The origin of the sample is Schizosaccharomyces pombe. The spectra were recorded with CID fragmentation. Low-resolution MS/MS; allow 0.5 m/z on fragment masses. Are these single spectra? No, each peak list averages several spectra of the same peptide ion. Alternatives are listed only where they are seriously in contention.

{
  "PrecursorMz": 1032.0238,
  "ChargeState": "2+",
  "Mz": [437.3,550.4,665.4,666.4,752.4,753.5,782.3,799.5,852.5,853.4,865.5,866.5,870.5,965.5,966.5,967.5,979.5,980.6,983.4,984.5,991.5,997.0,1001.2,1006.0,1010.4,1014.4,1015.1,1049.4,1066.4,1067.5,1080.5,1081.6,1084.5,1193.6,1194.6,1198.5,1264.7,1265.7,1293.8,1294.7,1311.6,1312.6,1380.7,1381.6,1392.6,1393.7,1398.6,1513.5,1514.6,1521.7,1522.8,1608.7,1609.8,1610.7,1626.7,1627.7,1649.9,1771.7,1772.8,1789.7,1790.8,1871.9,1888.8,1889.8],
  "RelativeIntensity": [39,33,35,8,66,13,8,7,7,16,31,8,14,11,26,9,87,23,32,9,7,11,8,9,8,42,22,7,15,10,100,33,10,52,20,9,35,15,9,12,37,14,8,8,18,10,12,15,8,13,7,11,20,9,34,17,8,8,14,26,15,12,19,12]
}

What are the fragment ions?
437.3 y3 +YVR | 550.4 y4 +L | 665.4 y5 +D | 752.4 y6 +S | 865.5 y7 +L | 979.5 y8 +N | 1080.5 y9 +T | 1193.6 y10 +L | 1264.7 y11 +A | 1392.6 y12 +Q | 1521.7 y13 +E | 1649.9 y14 +Q | 799.5 b7 | 870.5 b8 +A | 983.4 b9 +L | 1084.5 b10 +T | 1198.5 b11 +N | 1311.6 b12 +L | 1398.6 b13 +S | 1513.5 b14 +D | 1626.7 b15 +L | 1789.7 b16 +Y | 1888.8 b17 +V | 782.3 b7-NH3 | 852.5 b8-H2O | 853.4 b8-NH3 | 965.5 b9-H2O | 966.5 b9-NH3 | 1066.4 b10-H2O | 1294.7 b12-NH3 | 1380.7 b13-H2O | 1381.6 b13-NH3 | 1608.7 b15-H2O | 1609.8 b15-NH3 | 1771.7 b16-H2O | 1772.8 b16-NH3 | 1871.9 b17-NH3 | 666.4 y5 iso1 | 753.5 y6 iso1 | 866.5 y7 iso1 | 967.5 b9-NH3 iso1 | 980.6 y8 iso1 | 984.5 b9 iso1 | 1081.6 y9 iso1 | 1194.6 y10 iso1 | 1265.7 y11 iso1 | 1312.6 b12 iso1 | 1393.7 y12 iso1 | 1514.6 b14 iso1 | 1522.8 y13 iso1 | 1610.7 b15-NH3 iso1 | 1627.7 b15 iso1 | 1790.8 b16 iso1 | 1889.8 b17 iso1

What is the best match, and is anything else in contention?
VANEQEQALTNLSDLYVR
Confidence: 99%
Close rivals: none

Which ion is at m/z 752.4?
The ion y6 gives the peak at m/z 752.4; it corresponds to the last 6 residues (SDLYVR), charge 1+.

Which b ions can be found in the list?
b7, b8, b9, b10, b11, b12, b13, b14, b15, b16 and b17.

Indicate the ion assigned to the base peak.
Assignment for m/z 1080.5: y9, i.e. the last 9 residues (TNLSDLYVR), charge 1+.